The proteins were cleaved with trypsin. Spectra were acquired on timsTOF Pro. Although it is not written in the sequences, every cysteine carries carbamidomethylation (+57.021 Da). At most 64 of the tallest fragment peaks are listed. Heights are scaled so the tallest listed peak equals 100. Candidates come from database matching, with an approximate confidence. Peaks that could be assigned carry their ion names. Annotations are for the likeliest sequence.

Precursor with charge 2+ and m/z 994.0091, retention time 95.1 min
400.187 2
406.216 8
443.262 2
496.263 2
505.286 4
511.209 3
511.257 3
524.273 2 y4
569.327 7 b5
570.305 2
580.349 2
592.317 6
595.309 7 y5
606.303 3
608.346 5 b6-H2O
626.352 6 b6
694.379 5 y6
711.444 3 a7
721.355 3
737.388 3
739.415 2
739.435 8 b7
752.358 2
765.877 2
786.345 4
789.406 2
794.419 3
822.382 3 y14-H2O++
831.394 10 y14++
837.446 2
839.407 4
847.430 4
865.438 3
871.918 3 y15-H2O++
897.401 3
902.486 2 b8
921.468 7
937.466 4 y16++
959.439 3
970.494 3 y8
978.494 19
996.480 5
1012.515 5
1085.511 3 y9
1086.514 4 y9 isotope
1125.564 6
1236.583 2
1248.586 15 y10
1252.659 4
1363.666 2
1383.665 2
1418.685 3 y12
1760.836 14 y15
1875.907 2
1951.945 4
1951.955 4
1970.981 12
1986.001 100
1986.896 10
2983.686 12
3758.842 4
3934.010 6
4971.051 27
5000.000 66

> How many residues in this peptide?
17 residues long.

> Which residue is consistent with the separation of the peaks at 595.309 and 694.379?
The match is valine (V): gap 99.070, residue mass 99.068.

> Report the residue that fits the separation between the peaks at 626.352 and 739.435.
With a residue mass of 113.084, leucine or isoleucine (L/I) matches the gap of 113.083.

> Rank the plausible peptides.
ILVQDGIYDEFVAEFTK
Confidence: 99%
Lower-ranked matches: none in contention

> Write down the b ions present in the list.
b5, b6, b7 and b8.